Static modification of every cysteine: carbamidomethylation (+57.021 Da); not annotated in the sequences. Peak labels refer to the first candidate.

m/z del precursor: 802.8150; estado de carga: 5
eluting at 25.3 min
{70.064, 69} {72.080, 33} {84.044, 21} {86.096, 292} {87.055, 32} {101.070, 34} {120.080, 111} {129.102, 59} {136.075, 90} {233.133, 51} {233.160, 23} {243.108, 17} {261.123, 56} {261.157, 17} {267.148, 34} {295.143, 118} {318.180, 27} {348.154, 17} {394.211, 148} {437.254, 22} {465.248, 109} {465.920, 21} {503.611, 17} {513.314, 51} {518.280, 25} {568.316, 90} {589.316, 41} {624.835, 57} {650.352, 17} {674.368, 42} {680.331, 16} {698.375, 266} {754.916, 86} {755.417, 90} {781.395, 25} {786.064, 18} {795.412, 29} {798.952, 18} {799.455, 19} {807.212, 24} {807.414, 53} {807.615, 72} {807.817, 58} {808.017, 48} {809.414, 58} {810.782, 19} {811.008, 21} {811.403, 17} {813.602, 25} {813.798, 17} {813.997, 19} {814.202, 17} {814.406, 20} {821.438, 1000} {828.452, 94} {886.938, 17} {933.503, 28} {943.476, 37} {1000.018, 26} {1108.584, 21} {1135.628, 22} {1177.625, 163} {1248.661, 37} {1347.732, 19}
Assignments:
- y(5), 513.31
- y(10), 1135.63
- y(10)++, 568.32
- y(12)++ +PY, 698.38
- y(12)+++, 465.92
- y(13)++ +L, 754.92
- y(13)+++, 503.61
- y(14)++ +F, 828.45
- b(2) +YP, 261.12
- b(3) +S, 348.15
- b(15)++, 886.94
- b(16)++ +L, 943.48
- b(17)++ +I, 1000.02
- immonium P, 70.06
- immonium V, 72.08
- immonium Q-NH3, 84.04
- immonium L/I, 86.10
- immonium N, 87.06
- immonium Q, 101.07
- immonium F, 120.08
- immonium Y, 136.08
- y(13)++ isotope, 755.42
Peptide call: YPSYGLNYYQQKPVALINNQFLPYPYYAKPAAVR, fairly confident
Error: -4.5 ppm
Protein match: Kappa-casein (CSN3, P02668)
Location: 56-89
Precursor neutral mass: 4009.039 Da

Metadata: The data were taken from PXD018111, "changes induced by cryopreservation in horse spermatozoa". Species: Equus caballus. The sample: material: spermatozoa; method: UHPLC-Q-TOF MS/MS, positive mode. Proteolysis was carried out with trypsin. The experiment used CID for fragmentation.